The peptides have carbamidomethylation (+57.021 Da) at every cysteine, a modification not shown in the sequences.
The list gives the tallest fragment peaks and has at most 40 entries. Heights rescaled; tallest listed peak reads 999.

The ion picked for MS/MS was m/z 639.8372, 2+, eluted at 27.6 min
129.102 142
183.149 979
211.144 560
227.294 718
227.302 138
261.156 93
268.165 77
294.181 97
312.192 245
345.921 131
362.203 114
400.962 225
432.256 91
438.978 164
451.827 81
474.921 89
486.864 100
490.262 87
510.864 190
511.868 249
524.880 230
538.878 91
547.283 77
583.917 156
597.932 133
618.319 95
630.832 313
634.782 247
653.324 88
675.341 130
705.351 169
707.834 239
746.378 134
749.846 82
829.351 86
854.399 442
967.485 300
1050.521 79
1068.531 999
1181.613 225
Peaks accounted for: y9 at 1068.53, a2 at 183.15, b2 at 211.14, y7 at 854.40, precursor-H2O++ at 630.83, y8 at 967.49, b3 at 312.19, y10 at 1181.61, y1-H2O at 129.10, y3 at 362.20, b3-H2O at 294.18, y2 at 261.16, y5 at 653.32, y4 at 490.26, y9-H2O at 1050.52
Rank 1: PLTLSNYQTNK
How sure: near certain, 99%
Formula: C56H91N15O19 | Protein: Cystatin-B (CSTB, P04080) | Residues: 79-89 | Order not shown by the fragments: S5-N6, N10-K11

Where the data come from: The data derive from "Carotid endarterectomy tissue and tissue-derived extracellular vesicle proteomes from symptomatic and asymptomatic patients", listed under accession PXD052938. Organism: Homo sapiens. The peptides come from proteins digested with trypsin. Instrument used: Orbitrap Exploris 480. Fragmentation used: HCD.